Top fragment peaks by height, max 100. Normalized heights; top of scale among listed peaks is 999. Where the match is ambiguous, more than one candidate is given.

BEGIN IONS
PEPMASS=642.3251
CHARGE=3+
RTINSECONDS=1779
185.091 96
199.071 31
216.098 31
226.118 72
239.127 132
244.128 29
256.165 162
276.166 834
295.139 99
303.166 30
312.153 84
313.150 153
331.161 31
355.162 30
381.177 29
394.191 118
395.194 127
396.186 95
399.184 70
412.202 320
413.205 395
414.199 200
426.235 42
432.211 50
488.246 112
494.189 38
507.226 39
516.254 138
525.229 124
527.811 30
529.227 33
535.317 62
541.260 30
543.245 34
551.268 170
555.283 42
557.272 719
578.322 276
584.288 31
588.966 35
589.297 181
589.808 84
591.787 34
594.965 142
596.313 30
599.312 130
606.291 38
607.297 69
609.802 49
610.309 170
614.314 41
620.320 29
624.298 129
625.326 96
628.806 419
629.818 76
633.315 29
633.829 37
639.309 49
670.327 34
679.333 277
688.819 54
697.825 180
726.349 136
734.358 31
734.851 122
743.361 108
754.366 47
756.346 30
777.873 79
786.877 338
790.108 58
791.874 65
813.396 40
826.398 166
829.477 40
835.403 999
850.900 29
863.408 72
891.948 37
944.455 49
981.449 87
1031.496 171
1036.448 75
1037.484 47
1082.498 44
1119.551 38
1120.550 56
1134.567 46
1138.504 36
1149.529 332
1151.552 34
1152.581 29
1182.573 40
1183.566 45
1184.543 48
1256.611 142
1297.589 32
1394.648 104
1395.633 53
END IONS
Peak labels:
y2+ +TR	276.166
y4+ +PD	488.246
y5+ +T	589.297
y6+ +H	726.349
y7+ +H	863.408
y7++	432.211
y9+ +PA	1031.496
y9++	516.254
y11+ +PQ	1256.611
y11++	628.806
y12++ +T	679.333
y13++ +Q	743.361
y14++ +S	786.877
y15++ +P	835.403
y15+++	557.272
y16++ +L	891.948
y16+++	594.965
b2+ +(+43.01)-VL	256.165
y6-NH3++	355.162
y12-H2O++	670.327
y13-H2O++	734.358
y13-NH3++	734.851
y14-H2O++	777.873
y15-H2O++	826.398
internal PS	185.091
internal SQ	216.098
internal PQ	226.118
internal PSQ-H2O	295.139
internal PSQ	313.150
internal PSQT	414.199
internal LPSQ	426.235
internal PSQTPQ	639.309
Call: (+43.01)-VLPSQTPQPAHHTPDTR
Reliability: near certain
Lower-ranked matches: none found
Chemical formula: C82H129N27O27 | Error: -0.9 ppm | Matched intensity: 54% | Cleavages seen: 12 of 16 | Protein: Abscission/NoCut checkpoint regulator (ZFYVE19, Q96K21) | Residues whose order the peaks leave open: P7-Q8, P9-A10, P14-D15, T16-R17

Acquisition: Sample source (organism): Homo sapiens. Sample details: strain: BT-474; material: cultured breast cancer cells; extract: full proteome, hydrophilic strong anion exchange fractionation; fraction: 4. The peptides result from digestion with trypsin. The spectra were recorded with HCD fragmentation.